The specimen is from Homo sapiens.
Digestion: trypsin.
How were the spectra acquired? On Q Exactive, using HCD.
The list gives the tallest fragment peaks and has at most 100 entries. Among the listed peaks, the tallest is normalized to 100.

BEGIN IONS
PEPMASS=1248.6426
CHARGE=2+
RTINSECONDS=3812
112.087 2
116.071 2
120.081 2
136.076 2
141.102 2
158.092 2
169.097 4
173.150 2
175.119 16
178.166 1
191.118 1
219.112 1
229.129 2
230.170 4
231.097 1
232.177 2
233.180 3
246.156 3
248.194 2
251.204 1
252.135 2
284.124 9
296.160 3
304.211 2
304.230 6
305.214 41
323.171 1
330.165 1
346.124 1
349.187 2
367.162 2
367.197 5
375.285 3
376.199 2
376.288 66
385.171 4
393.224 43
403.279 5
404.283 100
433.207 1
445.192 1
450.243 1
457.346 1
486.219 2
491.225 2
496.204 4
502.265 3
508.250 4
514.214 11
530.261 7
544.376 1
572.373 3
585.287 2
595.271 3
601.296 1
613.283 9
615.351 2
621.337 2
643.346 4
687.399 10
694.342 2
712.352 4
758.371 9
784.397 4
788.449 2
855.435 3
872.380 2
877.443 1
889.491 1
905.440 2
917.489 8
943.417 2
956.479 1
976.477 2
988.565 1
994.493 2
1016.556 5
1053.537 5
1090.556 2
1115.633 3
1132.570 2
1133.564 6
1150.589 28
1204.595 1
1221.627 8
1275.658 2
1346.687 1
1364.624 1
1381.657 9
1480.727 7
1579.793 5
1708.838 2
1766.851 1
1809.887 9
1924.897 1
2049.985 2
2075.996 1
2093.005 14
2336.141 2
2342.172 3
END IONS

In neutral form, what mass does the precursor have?
Mass (neutral) 2495.271 Da, computed as (m/z − 1.00728) × 2.

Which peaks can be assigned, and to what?
112.09  immonium R-NH3
120.08  immonium F
136.08  immonium Y
141.10  internal PA-CO
158.09  y1-NH3
169.10  internal PA
175.12  y1
191.12  internal FA-CO
219.11  internal FA
229.13  y2-NH3
231.10  internal TE
246.16  y2
284.12  internal PAD
296.16  internal PPT
305.21  intact tag
330.17  internal TEV
346.12  internal DTE
367.20  internal APPT
376.20  y3-NH3
376.29  a1
385.17  internal PADT
393.22  y3
404.28  b1
433.21  internal PTAY
445.19  internal DTEV
491.23  y4-NH3
508.25  y4
514.21  internal PADTE
530.26  internal PPTAY
544.38  a3
572.37  b3
613.28  internal PADTEV
621.34  y5
643.35  internal PPTAYI
687.40  b4
784.40  y6
788.45  b5
855.44  y7
889.49  a6
905.44  y16²⁺
917.49  b6
956.48  y8
988.57  a7
1016.56  b7
1053.54  y9
1115.63  b8
1132.57  y10-H2O
1133.56  y10-NH3
1150.59  y10
1204.60  y11-NH3
1221.63  y11
1275.66  b9
1346.69  b10
1364.62  y12-NH3
1381.66  y12
1480.73  y13
1579.79  y14
1708.84  y15
1809.89  y16
1924.90  y17
2093.01  y19

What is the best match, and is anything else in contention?
[TMTpro]-VPADTEVVC[Carbamidomethyl]APPTAYIDFAR - high

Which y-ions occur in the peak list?
y1, y2, y3, y4, y5, y6, y7, y8, y9, y10, y11, y12, y13, y14, y15, y16, y17 and y19.

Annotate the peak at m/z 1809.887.
mz=1809.887; ion=y16; description=the last 16 residues (TEVVCAPPTAYIDFAR), charge 1+

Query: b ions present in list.
b1, b3, b4, b5, b6, b7, b8, b9 and b10.